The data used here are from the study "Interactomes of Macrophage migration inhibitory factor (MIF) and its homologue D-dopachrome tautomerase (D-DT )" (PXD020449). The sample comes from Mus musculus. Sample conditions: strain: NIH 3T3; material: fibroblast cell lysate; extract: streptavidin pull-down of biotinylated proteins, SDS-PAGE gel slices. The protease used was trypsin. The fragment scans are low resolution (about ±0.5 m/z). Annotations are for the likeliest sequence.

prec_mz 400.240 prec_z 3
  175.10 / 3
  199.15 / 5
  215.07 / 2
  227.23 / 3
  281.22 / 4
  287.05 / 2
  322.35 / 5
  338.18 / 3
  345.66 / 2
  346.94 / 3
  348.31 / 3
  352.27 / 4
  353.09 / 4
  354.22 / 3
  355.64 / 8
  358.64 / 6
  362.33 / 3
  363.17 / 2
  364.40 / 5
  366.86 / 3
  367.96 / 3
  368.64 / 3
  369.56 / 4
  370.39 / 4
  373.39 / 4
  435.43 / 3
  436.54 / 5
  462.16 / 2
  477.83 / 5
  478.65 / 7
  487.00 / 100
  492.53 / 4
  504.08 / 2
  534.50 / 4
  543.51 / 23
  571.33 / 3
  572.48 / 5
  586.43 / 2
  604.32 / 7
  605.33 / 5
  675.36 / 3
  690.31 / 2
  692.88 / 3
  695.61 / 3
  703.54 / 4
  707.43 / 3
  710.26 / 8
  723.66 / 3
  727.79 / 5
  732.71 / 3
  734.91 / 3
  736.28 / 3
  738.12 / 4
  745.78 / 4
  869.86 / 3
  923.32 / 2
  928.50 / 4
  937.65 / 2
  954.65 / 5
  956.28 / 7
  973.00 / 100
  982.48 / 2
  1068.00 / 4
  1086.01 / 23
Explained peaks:
* 487.00 = y7++
* 973.00 = y7+
* 543.51 = y4+ or y8++
* 1086.01 = y8+
* 364.40 = b3+
Top candidate: IIHYEVIRR
How sure: tentative
Measured neutral mass: 1197.698 Da